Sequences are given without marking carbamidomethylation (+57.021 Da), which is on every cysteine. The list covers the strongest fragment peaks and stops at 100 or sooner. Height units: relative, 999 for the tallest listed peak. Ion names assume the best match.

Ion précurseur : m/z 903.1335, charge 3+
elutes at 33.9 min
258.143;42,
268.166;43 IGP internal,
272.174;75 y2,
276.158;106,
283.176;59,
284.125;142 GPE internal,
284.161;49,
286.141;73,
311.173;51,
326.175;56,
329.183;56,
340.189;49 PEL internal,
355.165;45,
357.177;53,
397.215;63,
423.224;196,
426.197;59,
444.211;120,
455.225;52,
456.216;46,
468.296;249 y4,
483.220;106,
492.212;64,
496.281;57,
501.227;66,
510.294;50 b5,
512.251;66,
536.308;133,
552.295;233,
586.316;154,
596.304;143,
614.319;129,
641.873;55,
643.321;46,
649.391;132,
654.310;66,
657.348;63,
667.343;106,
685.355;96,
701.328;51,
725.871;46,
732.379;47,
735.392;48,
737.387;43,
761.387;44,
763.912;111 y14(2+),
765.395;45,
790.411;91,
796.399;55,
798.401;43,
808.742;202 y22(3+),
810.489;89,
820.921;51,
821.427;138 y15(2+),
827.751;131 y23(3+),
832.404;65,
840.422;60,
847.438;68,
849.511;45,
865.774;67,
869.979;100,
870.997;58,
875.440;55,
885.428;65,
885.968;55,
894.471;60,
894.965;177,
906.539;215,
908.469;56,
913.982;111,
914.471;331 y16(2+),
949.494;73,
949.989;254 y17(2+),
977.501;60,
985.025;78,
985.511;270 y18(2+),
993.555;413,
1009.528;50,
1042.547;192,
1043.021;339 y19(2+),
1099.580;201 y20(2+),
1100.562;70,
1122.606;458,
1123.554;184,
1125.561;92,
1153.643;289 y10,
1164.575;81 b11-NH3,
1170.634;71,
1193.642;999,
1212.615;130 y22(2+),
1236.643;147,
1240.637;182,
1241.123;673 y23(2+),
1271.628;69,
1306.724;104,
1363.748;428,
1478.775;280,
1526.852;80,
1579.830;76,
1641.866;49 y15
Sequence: IIGPELDAAWN[+0.9840]GGMKPTCTLIPVPR
Probability correct: 0.98
Modified residues: deamidation on N11
Monoisotopic mass: 2706.3873 Da
Error: -3.2 ppm
Intensity explained: 30%
Bonds covered: 12 of 24
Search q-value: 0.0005
From protein: RidA family protein (HNV28_02610, A0A7Y4IDU3)
Protein positions: 102-126
Species: Myxococcus xanthus

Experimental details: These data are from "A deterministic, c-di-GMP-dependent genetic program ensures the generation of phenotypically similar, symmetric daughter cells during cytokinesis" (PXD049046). Sample: Myxococcus xanthus. Conditions of this sample: material: cells; treatment: biotin 100 µM and cephalexin 35 µg/ml; time: 4 h; medium: 1% CTT liquid medium; extract: streptavidin enrichment of biotinylated proteins, on-bead tryptic digest. Digestion enzyme: trypsin. Run on Orbitrap Exploris 480, fragmented with HCD.